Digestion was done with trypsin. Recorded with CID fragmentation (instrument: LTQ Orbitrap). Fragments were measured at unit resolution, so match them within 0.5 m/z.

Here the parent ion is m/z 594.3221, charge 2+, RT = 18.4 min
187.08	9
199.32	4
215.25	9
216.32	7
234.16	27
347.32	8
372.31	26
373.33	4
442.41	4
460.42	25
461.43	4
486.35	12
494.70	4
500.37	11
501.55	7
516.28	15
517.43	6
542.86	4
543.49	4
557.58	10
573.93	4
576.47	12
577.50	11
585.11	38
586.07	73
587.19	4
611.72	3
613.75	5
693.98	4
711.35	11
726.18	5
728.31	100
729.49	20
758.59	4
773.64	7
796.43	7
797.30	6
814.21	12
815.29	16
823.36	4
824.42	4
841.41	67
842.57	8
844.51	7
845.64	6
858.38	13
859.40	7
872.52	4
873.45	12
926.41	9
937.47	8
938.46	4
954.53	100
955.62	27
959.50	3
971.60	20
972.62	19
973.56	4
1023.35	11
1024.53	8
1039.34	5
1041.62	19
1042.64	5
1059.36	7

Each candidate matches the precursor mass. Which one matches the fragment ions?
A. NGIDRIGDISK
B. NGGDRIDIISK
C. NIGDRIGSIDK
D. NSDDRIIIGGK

B. Count of matched b and y ions: 6 for A, 11 for B, 3 for C and 2 for D.

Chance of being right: 0.99
Peak identities:
| m/z | ion |
|---|---|
| 234.16 | y2 |
| 347.32 | y3 |
| 442.41 | y4-H2O |
| 460.42 | y4 |
| 461.43 | y4 isotope |
| 585.11 | precursor-H2O++ |
| 711.35 | b7-NH3 |
| 728.31 | b7 |
| 729.49 | b7 isotope |
| 823.36 | b8-H2O |
| 824.42 | b8-NH3 |
| 841.41 | b8 |
| 842.57 | b8 isotope |
| 844.51 | y7 |
| 937.47 | b9-NH3 |
| 938.46 | b9-NH3 isotope |
| 954.53 | b9 |
| 955.62 | b9 isotope |
| 959.50 | y8 |
| 1041.62 | b10 |
| 1042.64 | b10 isotope |